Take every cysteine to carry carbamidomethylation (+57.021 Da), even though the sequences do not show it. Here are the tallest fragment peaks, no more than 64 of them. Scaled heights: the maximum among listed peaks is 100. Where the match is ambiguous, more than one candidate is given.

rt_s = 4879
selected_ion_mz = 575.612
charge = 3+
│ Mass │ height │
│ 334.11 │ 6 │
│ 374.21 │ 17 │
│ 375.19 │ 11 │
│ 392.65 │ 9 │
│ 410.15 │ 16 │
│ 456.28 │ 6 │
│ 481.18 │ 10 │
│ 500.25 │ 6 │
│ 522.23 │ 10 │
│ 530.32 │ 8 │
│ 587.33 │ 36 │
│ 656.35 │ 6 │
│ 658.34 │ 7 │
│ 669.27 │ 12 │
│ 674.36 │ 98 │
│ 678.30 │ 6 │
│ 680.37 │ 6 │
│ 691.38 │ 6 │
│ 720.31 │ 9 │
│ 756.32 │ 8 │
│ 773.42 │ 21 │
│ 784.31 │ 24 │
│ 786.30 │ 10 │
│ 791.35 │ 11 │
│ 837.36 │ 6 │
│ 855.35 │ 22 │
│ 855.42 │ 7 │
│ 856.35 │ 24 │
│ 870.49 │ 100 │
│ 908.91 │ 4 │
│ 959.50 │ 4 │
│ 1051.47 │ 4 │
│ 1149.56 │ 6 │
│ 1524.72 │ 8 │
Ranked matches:
1. M[Oxidation]GAVFM[Oxidation]DAPVSGGVGAAR (90%)
PTMs: oxidation on M1 and oxidation on M6
Molecular formula: C72H117N21O24S2
Intensity explained: 66%
Bond coverage: 8 of 17
Order taken from the database: M1-M6, G13-V14, G15-R18
Identified fragments:
y10 870.49
y8 674.36
y7 587.33
b7 784.31
b8 855.35
y9 773.42
y4 374.21
b6 669.27
b8-CH4SO 791.35
y6 530.32
y8-H2O 656.35
b10 1051.47

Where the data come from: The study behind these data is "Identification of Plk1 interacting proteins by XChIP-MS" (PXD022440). Taxonomy: Xenopus laevis. Sample conditions: material: chromatin immunoprecipitate from sperm nuclei replicated in egg extract; extract: formaldehyde cross-linked chromatin immunoprecipitation, in-gel tryptic digest. The protease here was trypsin. The instrument was TripleTOF 4600.